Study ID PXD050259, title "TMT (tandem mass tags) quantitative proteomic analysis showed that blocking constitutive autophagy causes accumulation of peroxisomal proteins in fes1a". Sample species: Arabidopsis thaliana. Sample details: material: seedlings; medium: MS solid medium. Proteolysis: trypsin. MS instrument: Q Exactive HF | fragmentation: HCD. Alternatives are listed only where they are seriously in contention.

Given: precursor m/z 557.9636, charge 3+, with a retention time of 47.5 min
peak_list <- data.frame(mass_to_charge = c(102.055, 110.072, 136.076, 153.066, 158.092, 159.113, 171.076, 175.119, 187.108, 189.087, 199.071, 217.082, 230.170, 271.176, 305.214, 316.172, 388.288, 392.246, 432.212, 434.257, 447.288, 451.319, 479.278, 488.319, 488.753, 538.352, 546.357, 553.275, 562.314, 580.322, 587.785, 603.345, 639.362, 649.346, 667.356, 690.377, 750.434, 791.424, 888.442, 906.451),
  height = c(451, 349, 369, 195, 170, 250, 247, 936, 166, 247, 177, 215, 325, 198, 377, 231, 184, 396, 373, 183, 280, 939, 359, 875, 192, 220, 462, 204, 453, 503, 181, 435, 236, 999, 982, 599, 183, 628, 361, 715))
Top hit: [+304.2071]-SSTSVDTSDSLLR (0.99)
Precursor mass error: +2.5 ppm
Cleavages seen: 10 of 12
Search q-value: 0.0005
Peak identities: y1 = 175.119, y4 = 488.319, y5 = 603.345, y6 = 690.377, y7 = 791.424, y8 = 906.451, b1 = 392.246, b2 = 479.278, b3 = 580.322, b4 = 667.356, y1-NH3 = 158.092, y2-NH3 = 271.176, y8-H2O = 888.442, b3-H2O = 562.314, b4-H2O = 649.346, a4 = 639.362, int. SV-CO = 159.113, int. ST-H2O = 171.076, int. SV = 187.108, int. ST = 189.087, int. DT-H2O = 199.071, int. DT = 217.082, intact tag = 305.214